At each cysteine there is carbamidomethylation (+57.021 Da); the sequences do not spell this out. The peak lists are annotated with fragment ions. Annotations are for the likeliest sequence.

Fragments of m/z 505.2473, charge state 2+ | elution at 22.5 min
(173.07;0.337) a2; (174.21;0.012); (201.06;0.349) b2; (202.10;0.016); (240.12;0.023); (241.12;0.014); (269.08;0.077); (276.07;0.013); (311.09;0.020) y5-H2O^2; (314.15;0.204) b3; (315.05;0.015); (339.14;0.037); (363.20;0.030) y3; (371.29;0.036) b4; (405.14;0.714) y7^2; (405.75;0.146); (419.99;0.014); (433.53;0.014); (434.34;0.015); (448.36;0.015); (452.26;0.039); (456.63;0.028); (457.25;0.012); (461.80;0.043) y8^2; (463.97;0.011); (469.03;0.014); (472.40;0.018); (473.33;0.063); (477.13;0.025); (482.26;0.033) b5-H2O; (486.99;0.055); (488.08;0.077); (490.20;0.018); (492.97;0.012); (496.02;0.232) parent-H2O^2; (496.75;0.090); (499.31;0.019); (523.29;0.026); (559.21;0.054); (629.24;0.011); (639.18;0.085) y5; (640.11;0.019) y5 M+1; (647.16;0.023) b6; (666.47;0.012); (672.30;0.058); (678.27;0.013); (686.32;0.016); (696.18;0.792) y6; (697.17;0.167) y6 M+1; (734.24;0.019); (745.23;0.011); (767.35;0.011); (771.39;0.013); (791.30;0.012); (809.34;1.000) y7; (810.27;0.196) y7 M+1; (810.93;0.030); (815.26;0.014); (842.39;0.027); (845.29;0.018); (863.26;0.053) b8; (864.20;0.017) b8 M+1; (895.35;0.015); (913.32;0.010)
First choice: SLLGEM[+15.9949]SEK (high, 99%)
Mods: oxidation on M6
Molecular formula: C41H72N10O17S
Calculated monoisotopic mass: 1008.4798 Da
Error: +0.3 ppm
Matched intensity: 77%
Bond coverage: 6 of 8
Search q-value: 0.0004
Specificity: one end was not made by the enzyme
Order not fixed by the main ion series: E5-M6, S7-E8

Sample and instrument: Sample details: run type: standard; material: synthetic tryptic peptide pool. Run on Orbitrap Fusion ETD, fragmented with CID. Fragments were measured at unit resolution, so match them within 0.5 m/z. The sample consists of synthetic peptides.